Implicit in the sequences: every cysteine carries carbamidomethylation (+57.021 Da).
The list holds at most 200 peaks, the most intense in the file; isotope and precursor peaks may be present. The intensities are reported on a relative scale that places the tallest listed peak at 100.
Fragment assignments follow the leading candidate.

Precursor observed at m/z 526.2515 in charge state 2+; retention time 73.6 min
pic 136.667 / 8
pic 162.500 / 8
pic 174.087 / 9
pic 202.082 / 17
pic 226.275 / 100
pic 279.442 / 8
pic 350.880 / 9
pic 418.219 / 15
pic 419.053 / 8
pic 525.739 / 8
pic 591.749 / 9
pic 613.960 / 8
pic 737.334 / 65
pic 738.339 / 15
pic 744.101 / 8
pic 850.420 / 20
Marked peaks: 418.219 = y3 | 737.334 = y6 | 850.420 = y7 | 202.082 = b2 | 174.087 = a2 | 738.339 = y6 isotope
Putative peptide: NSIGFDGWR, fairly high
Mods: none
Calculated mass: 1050.4883 Da
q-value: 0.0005
Residues whose order the peaks leave open: N1-S2, G4-D6, G7-R9

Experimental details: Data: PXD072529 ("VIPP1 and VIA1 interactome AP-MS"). Species in the dataset: Synechocystis sp. PCC 6803 and Chlamydomonas reinhardtii. The study identifies interaction partners of the chloroplast protein VIA1 and the thylakoid remodelling factor VIPP1, using FLAG and anti-VIPP1 co-immunoprecipitation with mass spectrometry in Chlamydomonas reinhardtii under standard and high light, in wild type and via1 backgrounds, with bead-only or untagged controls. A FLAG IP of a tagged VIA1 ortholog in Synechocystis sp. PCC 6803 tests conservation. The sample: extract: co-immunoprecipitation eluate, in-gel trypsin digest. Cleaved with trypsin. Precursor fragmentation: HCD.